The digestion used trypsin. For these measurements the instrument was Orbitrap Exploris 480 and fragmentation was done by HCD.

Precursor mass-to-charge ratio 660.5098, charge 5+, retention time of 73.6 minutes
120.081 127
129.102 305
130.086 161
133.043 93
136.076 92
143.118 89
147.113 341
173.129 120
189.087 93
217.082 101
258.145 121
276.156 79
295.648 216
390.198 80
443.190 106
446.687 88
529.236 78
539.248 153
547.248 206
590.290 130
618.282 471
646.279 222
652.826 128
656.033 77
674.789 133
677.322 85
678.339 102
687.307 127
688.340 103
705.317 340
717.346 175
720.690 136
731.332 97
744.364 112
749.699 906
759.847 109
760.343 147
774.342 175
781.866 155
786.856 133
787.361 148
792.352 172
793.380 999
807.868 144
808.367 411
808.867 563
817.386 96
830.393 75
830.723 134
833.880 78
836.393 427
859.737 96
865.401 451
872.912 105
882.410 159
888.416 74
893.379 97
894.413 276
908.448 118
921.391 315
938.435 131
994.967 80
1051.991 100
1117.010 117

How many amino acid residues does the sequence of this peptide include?
Number of residues: 28.

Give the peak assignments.
y19+++ 793.38
y18+++ 749.70
y13-NH3++ 808.87
b6+ 618.28
y21+++ 865.40
y20+++ 836.39
y1+ 147.11
b7+ 705.32
b9+ 921.39
y1-H2O+ 129.10
y22+++ 894.41
b5+ 547.25
b8-H2O+ 774.34
y11++ 717.35
b8+ 792.35
y1-NH3+ 130.09
y12++ 781.87
b14-NH3++ 760.34
y17+++ 720.69
a6+ 590.29
y10++ 652.83
b7-H2O+ 687.31
y2-H2O+ 258.15
b14-H2O++ 759.85
b4-NH3+ 443.19
int. ES 217.08
y13++ 817.39
int. ES-CO 189.09
imm(C(cam)) 133.04
a7+ 677.32
y3+ 390.20
y2+ 276.16
b5-H2O+ 529.24

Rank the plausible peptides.
SSRESASSEMSQRIEAEEWARC[Carbamidomethyl]VELNEK
Est. probability: 0.99

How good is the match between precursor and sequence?
The m/z should be 660.5071 in theory, so the error is +4.1 ppm.

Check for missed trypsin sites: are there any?
The chain stayed uncut after R3, R13 and R21, which makes 3.